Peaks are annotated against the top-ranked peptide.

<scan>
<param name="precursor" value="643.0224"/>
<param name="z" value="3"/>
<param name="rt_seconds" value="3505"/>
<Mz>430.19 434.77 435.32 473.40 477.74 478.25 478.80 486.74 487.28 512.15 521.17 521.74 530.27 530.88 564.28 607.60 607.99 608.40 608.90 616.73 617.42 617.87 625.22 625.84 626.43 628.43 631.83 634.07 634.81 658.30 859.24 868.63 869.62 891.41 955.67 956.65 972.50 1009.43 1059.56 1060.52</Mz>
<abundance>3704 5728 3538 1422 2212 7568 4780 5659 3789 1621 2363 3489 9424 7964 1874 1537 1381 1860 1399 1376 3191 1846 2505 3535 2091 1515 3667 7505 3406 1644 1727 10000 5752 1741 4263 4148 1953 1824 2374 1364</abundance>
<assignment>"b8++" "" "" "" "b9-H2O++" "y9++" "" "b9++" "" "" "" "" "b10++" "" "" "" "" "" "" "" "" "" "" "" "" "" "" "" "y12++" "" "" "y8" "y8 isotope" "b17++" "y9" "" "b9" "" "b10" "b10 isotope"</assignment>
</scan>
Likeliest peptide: TGRESQEALSPLVDLALK
Probability correct: 90%
Mods: none; Precursor error: +1.6 ppm; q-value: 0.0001

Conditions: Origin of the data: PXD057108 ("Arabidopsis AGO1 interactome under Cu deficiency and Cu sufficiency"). organism=Arabidopsis thaliana. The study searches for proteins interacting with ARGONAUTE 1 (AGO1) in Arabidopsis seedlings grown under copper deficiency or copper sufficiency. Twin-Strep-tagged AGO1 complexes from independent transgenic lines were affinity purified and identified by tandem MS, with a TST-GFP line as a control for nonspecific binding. Seedlings grown 12 days on Cu-sufficient or Cu-deficient plates; TST-AGO1 complexes purified on Strep-Tactin XT; short SDS-PAGE, in-gel trypsin digestion, C18 desalting; nanoLC C18 60 min gradient, Orbitrap Fusion positive DDA Top50 with CID ion-trap MS/MS. Sample conditions: strain: Col-0; material: seedlings; time: 12 days growth; extract: Strep-Tactin affinity purification of TST-AGO1 complexes. Proteolytic enzyme: trypsin. Instrument used: Orbitrap Fusion. Fragmentation used: CID. Fragment m/z values are accurate only to about 0.5.